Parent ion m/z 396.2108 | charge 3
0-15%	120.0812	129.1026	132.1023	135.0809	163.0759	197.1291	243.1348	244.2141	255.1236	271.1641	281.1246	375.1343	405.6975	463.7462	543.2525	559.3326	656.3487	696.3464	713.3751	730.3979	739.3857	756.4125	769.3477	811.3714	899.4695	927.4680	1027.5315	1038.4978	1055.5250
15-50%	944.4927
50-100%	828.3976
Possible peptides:
#1 REVRDGDVQL (high)
Modified residues: none | Elemental formula: C48H83N17O18 | Theoretical neutral mass: 1185.6102 Da | Error: +0.3 ppm | Matched intensity: 70% | Bonds covered: 6 of 9 | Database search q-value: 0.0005 | Taxon: Homo sapiens
Peak identities:
* 132.1023 = y1
* 243.1348 = y2-NH3
* 271.1641 = b4^2+
* 405.6975 = b7-H2O^2+
* 656.3487 = b5
* 696.3464 = b6-NH3
* 713.3751 = b6
* 811.3714 = b7-NH3
* 828.3976 = b7
* 899.4695 = a8
* 927.4680 = b8
* 1027.5315 = a9
* 1038.4978 = b9-NH3
* 1055.5250 = b9

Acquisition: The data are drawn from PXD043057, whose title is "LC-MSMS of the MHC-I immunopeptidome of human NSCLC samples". The sample comes from Homo sapiens. Measurement was carried out with no protease digestion. Spectra from orbitrap.